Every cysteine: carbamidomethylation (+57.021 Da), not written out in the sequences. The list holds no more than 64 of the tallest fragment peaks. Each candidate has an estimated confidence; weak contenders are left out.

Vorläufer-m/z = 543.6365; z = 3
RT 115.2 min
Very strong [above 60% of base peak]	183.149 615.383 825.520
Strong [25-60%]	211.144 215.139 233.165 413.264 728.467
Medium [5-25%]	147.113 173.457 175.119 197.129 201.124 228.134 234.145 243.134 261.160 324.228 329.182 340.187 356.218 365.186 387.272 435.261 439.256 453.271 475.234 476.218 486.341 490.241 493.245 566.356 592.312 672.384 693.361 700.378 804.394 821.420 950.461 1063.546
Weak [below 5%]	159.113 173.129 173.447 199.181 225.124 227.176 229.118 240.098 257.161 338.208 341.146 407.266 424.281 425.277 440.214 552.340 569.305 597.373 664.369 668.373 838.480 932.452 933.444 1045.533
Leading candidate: ELLPLLEQTVQMSK
How sure: high, 99%
Modifications: none
Formula: C72H125N17O23S
Theoretical neutral mass: 1627.8855 Da
Intensity explained: 33%
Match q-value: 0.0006
Residues whose order the peaks leave open: E1-L2
Annotation: {"147.113": "y_1", "215.139": "a_2", "225.124": "b_2-H2O", "234.145": "y_2", "243.134": "b_2", "324.228": "internal LLP", "329.182": "internal QTV", "338.208": "b_3-H2O", "356.218": "b_3", "365.186": "y_3", "425.277": "a_4", "435.261": "b_4-H2O", "453.271": "b_4", "475.234": "y_4-H2O", "476.218": "y_4-NH3", "493.245": "y_4", "566.356": "b_5", "592.312": "y_5", "693.361": "y_6", "804.394": "y_7-NH3", "821.420": "y_7", "932.452": "y_8-H2O", "933.444": "y_8-NH3", "950.461": "y_8", "1045.533": "y_9-H2O", "1063.546": "y_9"}

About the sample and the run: The sample was prepared from Fusobacterium nucleatum subsp. nucleatum ATCC 23726. Experimental condition: strain: ATCC 23726; material: cells; genome: NZ_CP028109.1. Proteins were cut into peptides with trypsin. Spectra were acquired by HCD fragmentation; the instrument was Orbitrap Fusion.